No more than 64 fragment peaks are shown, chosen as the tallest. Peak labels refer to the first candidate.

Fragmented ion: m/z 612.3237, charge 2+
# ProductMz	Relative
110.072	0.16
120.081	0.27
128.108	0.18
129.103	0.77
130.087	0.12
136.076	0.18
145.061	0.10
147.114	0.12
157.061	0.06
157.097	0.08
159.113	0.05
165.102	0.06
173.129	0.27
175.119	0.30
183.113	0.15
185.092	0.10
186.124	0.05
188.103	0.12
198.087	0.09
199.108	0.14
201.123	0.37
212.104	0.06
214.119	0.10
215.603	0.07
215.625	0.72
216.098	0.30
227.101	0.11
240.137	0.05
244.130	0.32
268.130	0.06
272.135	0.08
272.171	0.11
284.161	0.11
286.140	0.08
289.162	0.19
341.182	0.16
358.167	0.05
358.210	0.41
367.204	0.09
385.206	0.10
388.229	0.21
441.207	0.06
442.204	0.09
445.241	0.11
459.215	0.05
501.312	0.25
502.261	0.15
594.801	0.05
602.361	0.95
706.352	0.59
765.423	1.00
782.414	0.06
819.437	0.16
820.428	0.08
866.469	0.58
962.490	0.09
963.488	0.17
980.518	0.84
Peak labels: [(175.119, "y1"), (289.162, "y2"), (388.229, "y3"), (501.312, "y4"), (602.361, "y5"), (765.423, "y6"), (866.469, "y7"), (980.518, "y8"), (145.061, "b2"), (244.130, "b3"), (358.167, "b4"), (459.215, "b5"), (272.135, "y2-NH3"), (962.490, "y8-H2O"), (963.488, "y8-NH3"), (441.207, "b5-H2O"), (129.103, "internal GV-CO"), (157.097, "internal GV"), (186.124, "internal VN-CO"), (188.103, "internal NT-CO"), (198.087, "internal NT-H2O"), (214.119, "internal VN"), (216.098, "internal NT"), (136.076, "immonium Y")]
Peptide candidates:
* SGVNTYTLVNR (very high)
Chemical formula: C52H86N16O18 | Theoretical neutral mass: 1222.6306 Da | Mass error: +1.8 ppm | Bond coverage: 9 of 10 | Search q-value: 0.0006 | From protein: Catalase (LOC100826491, I1HA44) | Precursor neutral mass: 1222.633 Da | Cleavage: one end was not made by the enzyme | Residues whose order the peaks leave open: S1-G2

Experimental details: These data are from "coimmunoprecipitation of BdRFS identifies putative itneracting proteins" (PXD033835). This one is from Brachypodium distachyon. Recorded for this sample: material: leaf; health: healthy; extract: co-immunoprecipitation eluate, in-gel trypsin digest. Enzyme: trypsin. The mass spectrometer was Q Exactive HF. Charge deconvolution was applied to those fragments whose charge was readable.